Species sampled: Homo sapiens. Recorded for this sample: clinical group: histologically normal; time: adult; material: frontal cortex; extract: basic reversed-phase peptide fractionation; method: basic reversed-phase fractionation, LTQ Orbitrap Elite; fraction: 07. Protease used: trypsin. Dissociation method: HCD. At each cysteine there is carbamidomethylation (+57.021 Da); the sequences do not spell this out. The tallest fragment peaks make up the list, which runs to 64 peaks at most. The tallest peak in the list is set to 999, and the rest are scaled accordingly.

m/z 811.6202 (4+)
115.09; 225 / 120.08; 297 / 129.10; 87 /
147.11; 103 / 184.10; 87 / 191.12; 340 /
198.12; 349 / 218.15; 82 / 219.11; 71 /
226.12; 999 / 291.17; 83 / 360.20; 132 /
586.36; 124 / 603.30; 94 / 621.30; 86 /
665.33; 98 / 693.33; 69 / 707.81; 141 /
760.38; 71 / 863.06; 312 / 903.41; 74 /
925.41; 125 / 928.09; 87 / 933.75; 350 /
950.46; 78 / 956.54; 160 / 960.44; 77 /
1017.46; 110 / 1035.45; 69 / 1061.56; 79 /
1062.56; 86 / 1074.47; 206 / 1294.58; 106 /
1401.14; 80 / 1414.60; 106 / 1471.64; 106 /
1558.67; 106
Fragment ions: 360.20 (y4) | 603.30 (y6) | 903.41 (y10) | 960.44 (y11) | 1017.46 (y12) | 1074.47 (y13) | 1414.60 (y17) | 707.81 (y17(2+)) | 1471.64 (y18) | 1558.67 (y19) | 925.41 (y22(2+)) | 863.06 (y28(3+)) | 933.75 (y30(3+)) | 219.11 (b2) | 191.12 (a2) | 198.12 (int(PQ-CO)) | 226.12 (int(PQ)) | 120.08 (Imm-F)
First choice: AFPQPDPQRPQMPGHSGPGGEGGGGGGEGWGAGR as its M+1 isotope
Confidence: high
Other candidates: none
Mods: none
Molecular formula: C137H200N46O45S
Monoisotopic mass: 3241.4496 Da
Matched intensity: 68%
Source protein: Protein FAM171A2 (FAM171A2, A8MVW0)
Position in protein: 575-608
Protein's organism: Homo sapiens
Observed mass: 3242.452 Da (M+1 peak)
Order taken from the database: A1-F2, P3-Q4, P5-D6, P7-M12, P13-H15, P18-E21, G25-E28, G29-W30, G31-R34